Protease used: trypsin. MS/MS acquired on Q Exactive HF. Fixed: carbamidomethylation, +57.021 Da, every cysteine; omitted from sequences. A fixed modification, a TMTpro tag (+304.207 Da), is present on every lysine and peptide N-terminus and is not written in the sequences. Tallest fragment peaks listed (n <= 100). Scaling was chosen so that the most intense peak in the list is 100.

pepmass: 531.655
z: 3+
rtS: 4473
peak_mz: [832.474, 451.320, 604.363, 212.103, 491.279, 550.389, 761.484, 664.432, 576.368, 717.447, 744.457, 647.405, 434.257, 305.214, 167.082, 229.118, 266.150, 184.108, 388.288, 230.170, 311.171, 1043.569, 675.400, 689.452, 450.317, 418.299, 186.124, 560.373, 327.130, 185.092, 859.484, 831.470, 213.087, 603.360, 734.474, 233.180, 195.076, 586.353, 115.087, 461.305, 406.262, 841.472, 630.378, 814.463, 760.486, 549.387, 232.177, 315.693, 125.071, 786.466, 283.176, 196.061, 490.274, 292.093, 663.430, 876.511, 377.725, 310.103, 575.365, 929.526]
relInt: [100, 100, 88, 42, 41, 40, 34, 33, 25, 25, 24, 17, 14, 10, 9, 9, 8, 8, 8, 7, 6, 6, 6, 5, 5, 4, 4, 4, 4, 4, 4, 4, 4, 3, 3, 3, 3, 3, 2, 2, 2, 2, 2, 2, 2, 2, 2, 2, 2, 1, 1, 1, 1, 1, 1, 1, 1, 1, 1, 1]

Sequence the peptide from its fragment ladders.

Converting the precursor at m/z 531.655 (3+) to neutral mass gives 1591.943 Da.

y series, reading in from the C-terminus, initial value water plus a proton (19.018):
y1 451.320: +432.302 = K(+304.21)
y2 550.389: +99.069 = V
y3 664.432: +114.043 = N
y4 761.484: +97.052 = P
y5 876.511: +115.027 = D
Gap from the last y ion to MH+: 716.44 = a gap, not read here

b ladder from the N-terminus, baseline proton = 1.007:
b1 434.257: +433.250 = E with the terminal +304.21
b2 491.279: +57.022 = G
b3 604.363: +113.084 = L/I
b4 717.447: +113.084 = L/I
b5 832.474: +115.027 = D
b6 929.526: +97.052 = P
b7 1043.569: +114.043 = N
Final b -> MH+ less water: 531.37 = possibly K(+304.21) + V

Sequence matched: EGLLDPNVK (theoretical mass 1591.943 Da). The ladders do not distinguish L from I.

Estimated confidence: 99%
Ion assignments: 832.47 = b5 | 451.32 = y1 | 604.36 = b3 | 212.10 = PN internal | 491.28 = b2 | 550.39 = y2 | 761.48 = y4 | 664.43 = y3 | 576.37 = a3 | 717.45 = b4 | 744.46 = y4-NH3 | 647.41 = y3-NH3 | 434.26 = b1 | 305.21 = whole tag | 229.12 = LD internal | 184.11 = PN-CO internal | 311.17 = PNV internal | 1043.57 = b7 | 689.45 = a4 | 327.13 = DPN internal | 185.09 = DP-CO internal | 859.48 = y5-NH3 | 213.09 = DP internal | 586.35 = b3-H2O | 406.26 = a1 | 814.46 = b5-H2O | 876.51 = y5 | 929.53 = b6